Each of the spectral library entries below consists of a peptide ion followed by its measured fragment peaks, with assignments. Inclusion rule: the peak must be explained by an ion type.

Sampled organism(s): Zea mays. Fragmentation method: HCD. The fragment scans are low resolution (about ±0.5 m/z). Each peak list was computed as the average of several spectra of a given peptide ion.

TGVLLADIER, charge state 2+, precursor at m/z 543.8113
(157.02, 9) [y1-H2O]
(159.01, 26) [b2]
(175.13, 39) [y1]
(258.02, 69) [b3]
(287.04, 12) [y2-NH3]
(343.19, 9) [a4]
(371.15, 16) [b4]
(417.14, 43) [y3]
(418.19, 9) [y3 iso1]
(532.28, 19) [y4]
(603.27, 91) [y5]
(604.30, 18) [y5 iso1]
(716.33, 100) [y6]
(717.30, 37) [y6 iso1]
(829.40, 91) [y7]
(830.38, 33) [y7 iso1]
P(correct): 99%

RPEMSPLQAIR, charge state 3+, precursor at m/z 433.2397
(157.14, 12) [y1-H2O]
(175.15, 33) [y1]
(254.22, 13) [b2]
(271.22, 8) [y2-NH3]
(288.24, 10) [y2]
(349.54, 12) [y6++ or b6++]
(359.29, 40) [y3]
(360.37, 5) [y3 iso1]
(365.26, 7) [b3-H2O]
(383.27, 27) [b3]
(384.29, 6) [b3 iso1]
(469.36, 16) [y4-H2O]
(470.37, 24) [b8++ or y4-NH3]
(486.36, 9) [a4]
(487.37, 82) [y4]
(488.36, 13) [y4 iso1]
(514.33, 23) [b4]
(515.33, 6) [b4 iso1]
(571.34, 5) [y10++]
(583.35, 62) [b5-H2O]
(584.33, 21) [b5-H2O iso1]
(600.56, 30) [y5]
(601.38, 100) [b5]
(602.36, 19) [b5 iso1]
(697.51, 19) [y6]
(811.59, 11) [b7]
P(correct): 99%

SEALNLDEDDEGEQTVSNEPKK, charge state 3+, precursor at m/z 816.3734
(129.18, 22) [y1-H2O]
(189.10, 55) [a2]
(217.09, 91) [b2]
(288.07, 91) [b3]
(372.38, 43) [y3]
(498.27, 15) [b5-NH3]
(501.36, 14) [y4]
(610.25, 14) [b6-H2O]
(615.36, 13) [y5]
(702.49, 100) [y6]
(703.48, 23) [y6 iso1]
(744.40, 20) [y20+++]
(801.48, 25) [y7]
(902.53, 43) [y8]
(910.62, 59) [y16++]
(967.00, 26) [y17++]
(1013.58, 14) [y9-NH3]
(1014.95, 13) [y18-H2O++]
(1024.15, 51) [y18++]
(1030.67, 24) [y9]
(1080.58, 15) [y19++]
(1115.98, 22) [y20++]
(1216.69, 36) [y11]
(1460.72, 16) [y13]
P(correct): 99%